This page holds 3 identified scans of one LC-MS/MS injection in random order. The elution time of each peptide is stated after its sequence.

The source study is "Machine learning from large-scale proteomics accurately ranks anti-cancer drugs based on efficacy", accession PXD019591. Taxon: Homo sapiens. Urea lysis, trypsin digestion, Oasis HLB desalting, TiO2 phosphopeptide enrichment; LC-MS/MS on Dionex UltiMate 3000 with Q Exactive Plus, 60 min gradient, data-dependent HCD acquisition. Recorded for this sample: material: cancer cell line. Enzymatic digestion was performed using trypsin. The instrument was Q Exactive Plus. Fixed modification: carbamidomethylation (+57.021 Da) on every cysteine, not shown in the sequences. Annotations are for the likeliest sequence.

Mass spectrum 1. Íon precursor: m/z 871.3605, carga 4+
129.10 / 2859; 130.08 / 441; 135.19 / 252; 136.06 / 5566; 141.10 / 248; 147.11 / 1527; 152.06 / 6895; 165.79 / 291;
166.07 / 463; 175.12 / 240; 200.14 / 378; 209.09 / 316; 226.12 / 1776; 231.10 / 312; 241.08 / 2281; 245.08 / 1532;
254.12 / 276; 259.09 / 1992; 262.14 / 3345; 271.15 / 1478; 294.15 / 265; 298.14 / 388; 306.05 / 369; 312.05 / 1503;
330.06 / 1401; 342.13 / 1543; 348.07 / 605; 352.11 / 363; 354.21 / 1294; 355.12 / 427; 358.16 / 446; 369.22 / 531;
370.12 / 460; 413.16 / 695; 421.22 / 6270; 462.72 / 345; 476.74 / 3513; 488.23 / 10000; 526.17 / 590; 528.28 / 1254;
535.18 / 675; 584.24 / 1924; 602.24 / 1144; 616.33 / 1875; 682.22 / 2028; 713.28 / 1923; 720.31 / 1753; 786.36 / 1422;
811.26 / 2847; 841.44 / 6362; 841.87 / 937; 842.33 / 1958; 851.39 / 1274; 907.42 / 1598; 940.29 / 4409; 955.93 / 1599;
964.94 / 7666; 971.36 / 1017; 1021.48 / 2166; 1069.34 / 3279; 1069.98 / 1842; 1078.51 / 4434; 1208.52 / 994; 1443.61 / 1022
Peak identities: 129.10 y1-H2O; 147.11 y1; 226.12 int(PQ); 231.10 int(EE-CO); 241.08 int(EE-H2O); 245.08 int(ED); 254.12 b2-NH3; 259.09 int(EE); 262.14 y2; 271.15 b2; 342.13 int(DEP); 354.21 int(PQK); 358.16 int(DLE); 421.22 y7++; 476.74 y8-H2O++; 488.23 y4; 526.17 b8-H2O++; 535.18 b8++; 584.24 b5-H3PO4; 616.33 y5; 682.22 b5; 713.28 b6-H3PO4; 786.36 y13++; 811.26 b6; 841.44 y7; 841.87 y14-H2O++; 842.33 b7-H3PO4; 907.42 y15++; 940.29 b7; 955.93 y16-H2O++; 964.94 y16++; 971.36 b8-H3PO4; 1021.48 y17++; 1069.34 b8; 1069.98 y18-NH3++; 1078.51 y18++; 1443.61 y12
Proposed sequence: NRS(ph)EDEEEEENIDLEKNDEDEPQKPEDK
Assignment confidence: 99%
Eluted at 34.8 min

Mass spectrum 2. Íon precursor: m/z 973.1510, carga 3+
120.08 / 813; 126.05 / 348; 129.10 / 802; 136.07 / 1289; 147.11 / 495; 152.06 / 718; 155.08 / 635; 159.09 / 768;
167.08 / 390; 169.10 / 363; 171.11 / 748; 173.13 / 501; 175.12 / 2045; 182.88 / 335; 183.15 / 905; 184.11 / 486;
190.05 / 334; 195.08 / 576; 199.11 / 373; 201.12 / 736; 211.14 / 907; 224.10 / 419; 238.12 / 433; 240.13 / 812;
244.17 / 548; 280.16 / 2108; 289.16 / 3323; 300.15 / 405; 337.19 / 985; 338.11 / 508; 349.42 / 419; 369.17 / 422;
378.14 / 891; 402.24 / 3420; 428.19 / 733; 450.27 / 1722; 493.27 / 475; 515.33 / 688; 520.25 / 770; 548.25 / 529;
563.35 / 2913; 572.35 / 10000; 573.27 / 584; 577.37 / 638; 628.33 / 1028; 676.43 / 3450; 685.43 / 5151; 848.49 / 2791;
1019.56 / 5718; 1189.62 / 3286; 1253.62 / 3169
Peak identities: 171.11 b2; 173.13 int(LS-CO); 175.12 y1; 183.15 int(PL-CO); 201.12 int(LS); 211.14 int(PL); 240.13 b3-H3PO4; 289.16 y2; 300.15 int(EGL); 337.19 b4-H3PO4; 338.11 b3; 378.14 int(S(ph)PL); 402.24 y3; 450.27 b5-H3PO4; 515.33 y4; 520.25 a5; 548.25 b5; 563.35 b6-H3PO4; 572.35 y5; 676.43 b7-H3PO4; 685.43 y6; 848.49 y7; 1019.56 y9; 1189.62 y11-CH4SO; 1253.62 y11
Proposed sequence: AVS(ph)PLLLTTTNSSEGLSM(ox)GNYIGLINR
Assignment confidence: 99%
Eluted at 70.0 min

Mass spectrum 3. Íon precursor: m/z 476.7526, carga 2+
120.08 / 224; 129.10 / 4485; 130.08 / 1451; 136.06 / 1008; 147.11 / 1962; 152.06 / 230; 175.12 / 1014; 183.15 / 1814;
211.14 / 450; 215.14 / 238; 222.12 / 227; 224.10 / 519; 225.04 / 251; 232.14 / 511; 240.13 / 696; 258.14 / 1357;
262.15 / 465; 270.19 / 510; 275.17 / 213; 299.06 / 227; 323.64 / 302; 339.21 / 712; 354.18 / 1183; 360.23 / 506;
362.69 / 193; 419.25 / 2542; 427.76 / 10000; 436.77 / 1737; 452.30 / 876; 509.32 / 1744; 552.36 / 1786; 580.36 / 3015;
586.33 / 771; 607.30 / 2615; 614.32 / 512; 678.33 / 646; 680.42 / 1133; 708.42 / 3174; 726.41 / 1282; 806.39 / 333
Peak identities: 129.10 y1-H2O; 130.08 y1-NH3; 147.11 y1; 258.14 y2-NH3; 270.19 b2; 275.17 y2; 339.21 b3-H3PO4; 427.76 precursor-H3PO4++; 452.30 b4-H3PO4; 509.32 b5-H3PO4; 580.36 b6-H3PO4; 607.30 b5; 678.33 b6; 708.42 b7-H3PO4; 806.39 b7
Proposed sequence: RLS(ph)LGAQK
Assignment confidence: 99%
Eluted at 31.2 min